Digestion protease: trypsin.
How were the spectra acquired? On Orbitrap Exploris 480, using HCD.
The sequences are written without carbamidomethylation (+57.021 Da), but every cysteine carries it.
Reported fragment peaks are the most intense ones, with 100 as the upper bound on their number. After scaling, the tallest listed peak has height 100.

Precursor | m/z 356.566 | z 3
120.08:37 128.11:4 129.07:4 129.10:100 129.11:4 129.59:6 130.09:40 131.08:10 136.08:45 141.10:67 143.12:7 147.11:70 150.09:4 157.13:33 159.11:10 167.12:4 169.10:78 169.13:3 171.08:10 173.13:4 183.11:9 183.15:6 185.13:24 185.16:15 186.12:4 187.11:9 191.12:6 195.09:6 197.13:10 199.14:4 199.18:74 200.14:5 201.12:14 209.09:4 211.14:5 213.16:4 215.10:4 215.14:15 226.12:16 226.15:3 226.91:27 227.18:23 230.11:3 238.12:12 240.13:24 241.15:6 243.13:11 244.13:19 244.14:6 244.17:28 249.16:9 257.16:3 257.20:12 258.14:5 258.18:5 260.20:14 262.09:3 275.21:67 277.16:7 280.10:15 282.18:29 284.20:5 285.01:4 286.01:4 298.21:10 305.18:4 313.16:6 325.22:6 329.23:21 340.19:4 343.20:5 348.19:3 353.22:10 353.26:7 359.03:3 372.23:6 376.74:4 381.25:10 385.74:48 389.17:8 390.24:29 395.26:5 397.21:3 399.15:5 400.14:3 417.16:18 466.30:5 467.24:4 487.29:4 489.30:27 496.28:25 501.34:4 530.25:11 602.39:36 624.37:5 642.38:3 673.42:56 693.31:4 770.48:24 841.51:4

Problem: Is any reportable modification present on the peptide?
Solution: Negative.

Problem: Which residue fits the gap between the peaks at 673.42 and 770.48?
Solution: Peak-to-peak difference 97.06; matches proline (P), residue mass 97.05.

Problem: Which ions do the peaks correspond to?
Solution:
| m/z | ion |
|---|---|
| 147.11 | y(1) +K |
| 275.21 | y(2) +K |
| 390.24 | y(3) +D |
| 489.30 | y(4) +V |
| 602.39 | y(5) +L |
| 673.42 | y(6) +A |
| 770.48 | y(7) +P |
| 385.74 | y(7)^2+ |
| 841.51 | y(8) +A |
| 227.18 | b(2) +II |
| 298.21 | b(3) +A |
| 395.26 | b(4) +P |
| 466.30 | b(5) +A |
| 129.10 | y(1)-H2O |
| 130.09 | y(1)-NH3 |
| 257.20 | y(2)-H2O |
| 258.18 | y(2)-NH3 |
| 129.59 | y(2)-NH3^2+ |
| 372.23 | y(3)-H2O |
| 187.11 | y(3)-NH3^2+ |
| 376.74 | y(7)-H2O^2+ |
| 199.18 | a(2) |
| 240.13 | int. APA |
| 282.18 | int. IAP |
| 284.20 | int. ALV |
| 343.20 | int. VDK |
| 353.22 | int. IAPA |
| 381.25 | int. PALV |
| 496.28 | int. PALVD |
| 624.37 | int. PALVDK |

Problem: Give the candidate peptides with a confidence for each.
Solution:
* IIAPALVDKK 99%

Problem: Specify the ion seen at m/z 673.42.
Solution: The ion at m/z 673.42 is y(6), corresponding to the last 6 residues (ALVDKK), charge 1+.

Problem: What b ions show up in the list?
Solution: b2, b3, b4 and b5.